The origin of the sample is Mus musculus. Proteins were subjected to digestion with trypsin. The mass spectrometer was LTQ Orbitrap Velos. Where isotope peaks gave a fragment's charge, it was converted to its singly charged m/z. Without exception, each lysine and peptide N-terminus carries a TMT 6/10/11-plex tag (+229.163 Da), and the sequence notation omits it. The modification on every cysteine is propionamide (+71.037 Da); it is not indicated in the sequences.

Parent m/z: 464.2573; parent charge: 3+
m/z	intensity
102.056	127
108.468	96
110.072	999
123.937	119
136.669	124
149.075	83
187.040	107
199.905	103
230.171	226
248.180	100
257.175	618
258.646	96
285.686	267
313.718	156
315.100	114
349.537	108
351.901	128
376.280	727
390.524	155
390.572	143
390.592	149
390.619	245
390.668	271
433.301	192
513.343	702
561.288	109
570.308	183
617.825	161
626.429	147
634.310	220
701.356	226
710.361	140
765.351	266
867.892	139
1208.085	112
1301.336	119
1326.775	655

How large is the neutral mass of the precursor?
In daltons, 1389.750, from (m/z − 1.00728) × 3.

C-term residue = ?
Lysine (K)

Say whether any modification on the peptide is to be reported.
Yes, specifically oxidation on M1.

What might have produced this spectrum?
  M(+15.99)QEMLHK (prob. 90%)

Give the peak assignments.
102.056 = imm E; 110.072 = imm H; 230.171 = cleaved tag; 257.175 = y2^2+; 313.718 = y3^2+; 376.280 = y1; 513.343 = y2; 626.429 = y3; 634.310 = b3; 701.356 = b4-64; 765.351 = b4

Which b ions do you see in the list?
b3 and b4.